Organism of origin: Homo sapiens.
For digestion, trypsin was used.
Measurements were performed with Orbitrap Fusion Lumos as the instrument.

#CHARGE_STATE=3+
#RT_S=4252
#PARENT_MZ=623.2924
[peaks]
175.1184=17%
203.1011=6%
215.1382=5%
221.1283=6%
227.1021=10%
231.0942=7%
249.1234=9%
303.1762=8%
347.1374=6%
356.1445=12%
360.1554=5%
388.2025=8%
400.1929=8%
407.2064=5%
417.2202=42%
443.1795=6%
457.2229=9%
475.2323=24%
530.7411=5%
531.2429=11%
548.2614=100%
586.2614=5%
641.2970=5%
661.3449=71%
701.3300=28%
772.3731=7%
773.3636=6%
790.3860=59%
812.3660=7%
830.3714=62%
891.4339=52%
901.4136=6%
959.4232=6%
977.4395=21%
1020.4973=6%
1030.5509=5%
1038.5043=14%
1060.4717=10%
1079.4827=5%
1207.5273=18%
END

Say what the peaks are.
175.1184 -> y1 +R; 303.1762 -> y2 +Q; 417.2202 -> y3 +N; 548.2614 -> y4 +M; 661.3449 -> y5 +I; 790.3860 -> y6 +E; 891.4339 -> y7 +T; 1038.5043 -> y8 +F; 388.2025 -> b3 +KC[Carbamidomethyl]V; 475.2323 -> b4 +S; 701.3300 -> b6 +PE; 830.3714 -> b7 +E; 977.4395 -> b8 +F; 1207.5273 -> b10 +TE; 400.1929 -> y3-NH3; 772.3731 -> y6-H2O; 773.3636 -> y6-NH3; 1020.4973 -> y8-H2O; 457.2229 -> b4-H2O; 812.3660 -> b7-H2O; 959.4232 -> b8-H2O; 1060.4717 -> b9-H2O; 530.7411 -> b9-H2O^2+; 221.1283 -> internal FT-CO; 227.1021 -> internal PE; 249.1234 -> internal FT; 347.1374 -> internal C[Carbamidomethyl]VS; 356.1445 -> internal PEE; 443.1795 -> internal SPEE

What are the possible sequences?
KC[Carbamidomethyl]VSPEEFTEIMNQR [firm]